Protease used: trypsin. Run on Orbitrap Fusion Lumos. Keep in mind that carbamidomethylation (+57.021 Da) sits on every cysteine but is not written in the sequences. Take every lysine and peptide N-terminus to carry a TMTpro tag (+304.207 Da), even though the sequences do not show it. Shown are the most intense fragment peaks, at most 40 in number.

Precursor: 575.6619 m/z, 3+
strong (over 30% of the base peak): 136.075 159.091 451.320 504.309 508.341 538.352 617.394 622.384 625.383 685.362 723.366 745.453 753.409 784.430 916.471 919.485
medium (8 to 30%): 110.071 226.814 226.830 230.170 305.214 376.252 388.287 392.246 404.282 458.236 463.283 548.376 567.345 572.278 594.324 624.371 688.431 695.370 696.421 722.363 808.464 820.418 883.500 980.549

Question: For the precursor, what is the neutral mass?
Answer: A neutral mass of 1723.964 Da follows from (m/z − 1.00728) × 3.

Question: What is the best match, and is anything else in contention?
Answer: VYGEYLASSK
Match probability: 0.99

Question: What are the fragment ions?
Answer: 753.41 b4, 451.32 y1, 916.47 b5, 136.08 immonium Y, 625.38 y3, 538.35 y2, 696.42 y4, 404.28 b1, 305.21 tag ion, 567.35 b2, 624.37 b3
Likely interfering peptide: AQLAGPVVLNPGER [z=3] - 458.24 y4, 504.31 b2, 572.28 y5, 617.39 b3, 685.36 y6, 688.43 b4, 745.45 b5, 784.43 y7, 883.50 y8, 980.55 y9